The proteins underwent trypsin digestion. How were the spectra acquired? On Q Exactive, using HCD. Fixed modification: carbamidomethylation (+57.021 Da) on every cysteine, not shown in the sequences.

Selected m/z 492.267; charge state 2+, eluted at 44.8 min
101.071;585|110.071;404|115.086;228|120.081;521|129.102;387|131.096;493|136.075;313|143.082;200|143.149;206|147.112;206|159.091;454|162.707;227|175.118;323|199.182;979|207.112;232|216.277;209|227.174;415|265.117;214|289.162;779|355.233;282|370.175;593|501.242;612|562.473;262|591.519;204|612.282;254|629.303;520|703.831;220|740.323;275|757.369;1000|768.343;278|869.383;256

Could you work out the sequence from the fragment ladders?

The 2+ precursor at m/z 492.267 corresponds to a neutral mass of 982.519 Da.

y ladder, read from the C-terminal end, beginning with water plus a proton (19.018):
y1 175.118: +156.100 = R
y2 289.162: +114.044 = N
y4 501.242: +212.080 = maybe D + P; order not shown
y5 629.303: +128.061 = Q
y6 757.369: +128.066 = Q
MH+ - last y ion: 226.16 = perhaps L/I + L/I

b series, N-terminal end first, starting from the mass of a proton (1.007):
b2 227.174: +226.167 = perhaps L/I + L/I
b3 355.233: +128.059 = Q

Result: [226.167]QQ[212.080]NR, incomplete where a mass is shown.

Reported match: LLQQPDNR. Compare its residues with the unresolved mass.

The gap of 226.167 is LL, calculated 226.168.
The gap of 212.080 is PD, calculated 212.080.
The peptide's calculated mass is 982.520 Da.

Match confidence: confident
Peak annotations: y(1) at 175.118; y(2) at 289.162; y(4) at 501.242; y(5) at 629.303; y(6) at 757.369; b(2) at 227.174; b(3) at 355.233; y(5)-NH3 at 612.282; y(6)-NH3 at 740.323; y(6)-H2O++ at 370.175; a(2) at 199.182; imm Q at 101.071